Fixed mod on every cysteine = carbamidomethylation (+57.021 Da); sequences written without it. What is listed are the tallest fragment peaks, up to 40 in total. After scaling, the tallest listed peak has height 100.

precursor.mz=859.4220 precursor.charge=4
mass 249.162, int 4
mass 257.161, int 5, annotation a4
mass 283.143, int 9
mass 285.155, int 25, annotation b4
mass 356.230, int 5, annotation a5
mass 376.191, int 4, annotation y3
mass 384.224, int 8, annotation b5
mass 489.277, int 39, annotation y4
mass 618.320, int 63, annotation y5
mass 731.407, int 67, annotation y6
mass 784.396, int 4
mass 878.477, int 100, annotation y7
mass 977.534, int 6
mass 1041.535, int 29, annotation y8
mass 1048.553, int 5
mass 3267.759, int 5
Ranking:
  AAAAVDYLNAGTAEFLRDPEGNFYFIEINSR (confidence 0.90)
Modifications: none
Formula: C155H228N40O49
Monoisotopic mass: 3433.6579 Da
Matched intensity: 91%
Backbone bonds with an ion: 8 of 30
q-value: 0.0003
Residues the ladder does not order: D6-F23, N29-R31

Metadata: The sample was taken from Nitrososphaera viennensis EN76. Conditions of this sample: strain: EN76; material: cells; treatment: copper limitation (TETA chelator); time: 13 days; extract: TRIzol protein extract. The enzyme used for digestion was trypsin. The data come from Q Exactive Plus. Peaks come from MaxQuant's processed lists, in which most multiply charged fragments are given as 1+.